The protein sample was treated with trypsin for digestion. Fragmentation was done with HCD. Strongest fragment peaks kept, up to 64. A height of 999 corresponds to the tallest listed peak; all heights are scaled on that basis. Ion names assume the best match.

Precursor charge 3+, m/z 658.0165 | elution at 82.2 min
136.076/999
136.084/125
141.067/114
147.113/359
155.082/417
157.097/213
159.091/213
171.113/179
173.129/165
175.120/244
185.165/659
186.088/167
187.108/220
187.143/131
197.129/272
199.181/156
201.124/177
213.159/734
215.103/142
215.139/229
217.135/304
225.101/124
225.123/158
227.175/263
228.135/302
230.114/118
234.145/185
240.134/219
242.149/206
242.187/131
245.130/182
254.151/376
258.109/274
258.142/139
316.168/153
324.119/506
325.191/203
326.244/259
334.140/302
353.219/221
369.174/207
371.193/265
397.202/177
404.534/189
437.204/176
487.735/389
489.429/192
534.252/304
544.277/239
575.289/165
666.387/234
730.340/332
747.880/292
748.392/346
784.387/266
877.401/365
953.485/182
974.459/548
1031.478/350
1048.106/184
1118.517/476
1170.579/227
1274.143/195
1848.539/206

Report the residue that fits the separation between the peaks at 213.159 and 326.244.
The separation is 113.085, consistent with leucine or isoleucine (L/I) at residue mass 113.084.

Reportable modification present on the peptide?
No.

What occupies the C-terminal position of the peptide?
That is lysine (K).

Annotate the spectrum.
- y1 +K, 147.113
- y2 +S, 234.145
- y3 +Y, 397.202
- y4 +F, 544.277
- y6 +AD, 730.340
- y7 +F, 877.401
- y8 +P, 974.459
- y8²⁺, 487.735
- y9 +G, 1031.478
- y10 +S, 1118.517
- b2 +VL, 213.159
- b3 +L, 326.244
- a2, 185.165
- int GAG, 186.088
- int LGA, 242.149
- int PFA, 316.168
- int FAD, 334.140
- immonium Y, 136.076

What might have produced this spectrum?
VLLLGAGMVSGPFADFYSK
Certainty: 99%

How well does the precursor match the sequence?
The mass error is +5.1 ppm, as the calculated m/z is 658.0131.

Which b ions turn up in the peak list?
b2 and b3.

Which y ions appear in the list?
y1, y2, y3, y4, y6, y7, y8, y9 and y10.